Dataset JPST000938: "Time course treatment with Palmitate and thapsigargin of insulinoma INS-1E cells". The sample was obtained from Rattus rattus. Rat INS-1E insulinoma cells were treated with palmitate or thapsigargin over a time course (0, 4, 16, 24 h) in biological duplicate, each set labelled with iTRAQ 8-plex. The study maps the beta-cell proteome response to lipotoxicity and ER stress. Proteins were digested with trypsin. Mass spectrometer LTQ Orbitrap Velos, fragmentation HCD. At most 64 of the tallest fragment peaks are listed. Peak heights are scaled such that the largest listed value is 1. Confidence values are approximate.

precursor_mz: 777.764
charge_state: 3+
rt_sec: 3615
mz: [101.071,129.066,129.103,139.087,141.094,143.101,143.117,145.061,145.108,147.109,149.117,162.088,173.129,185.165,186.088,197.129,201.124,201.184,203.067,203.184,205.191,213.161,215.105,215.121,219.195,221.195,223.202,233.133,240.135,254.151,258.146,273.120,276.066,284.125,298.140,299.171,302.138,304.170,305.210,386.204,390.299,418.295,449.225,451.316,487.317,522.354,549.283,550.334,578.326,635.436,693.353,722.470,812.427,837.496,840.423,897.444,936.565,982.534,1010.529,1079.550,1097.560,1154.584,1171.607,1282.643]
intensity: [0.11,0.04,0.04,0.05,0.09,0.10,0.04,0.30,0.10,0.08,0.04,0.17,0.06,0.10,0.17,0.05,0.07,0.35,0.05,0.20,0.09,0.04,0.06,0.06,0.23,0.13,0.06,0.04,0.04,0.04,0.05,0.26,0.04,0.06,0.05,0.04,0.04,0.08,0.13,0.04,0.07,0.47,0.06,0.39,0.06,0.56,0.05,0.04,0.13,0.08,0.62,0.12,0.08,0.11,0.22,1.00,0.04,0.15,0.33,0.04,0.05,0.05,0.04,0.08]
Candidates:
1) (+304.21)-LC(+57.02)DFGISGQLVDSIAK(+304.21) | 99%
Mods: an iTRAQ 8-plex tag on the N-terminus, carbamidomethylation on C2 and an iTRAQ 8-plex tag on K16; Molecular formula: C89[13C]14H171N25[15N]2O31S; Theoretical neutral mass: 2330.2765 Da; Protein: mitogen-activated protein kinase kinase (Map2k4, A0ABK0L269); Precursor neutral mass: 2330.270 Da
Assigned peaks:
imm. Q	101.071
internal SG	145.061
internal IS-CO	173.129
internal LV-CO	185.165
internal GQ	186.088
internal IS	201.124
internal DS	203.067
internal LV	213.161
internal VD	215.105
internal GIS-H2O	240.135
internal GIS	258.146
internal SGQ	273.120
internal C(+57.02)D	276.066
internal VDS-H2O	284.125
internal GQL	299.171
internal VDS	302.138
intact tag	305.210
internal ISGQ	386.204
a1	390.299
b1	418.295
y1	451.316
y2	522.354
a2	550.334
b2	578.326
y3	635.436
b3	693.353
y4	722.470
a4	812.427
y5	837.496
b4	840.423
b5	897.444
y6	936.565
a6	982.534
b6	1010.529
b7-H2O	1079.550
b7	1097.560
b8	1154.584
b9	1282.643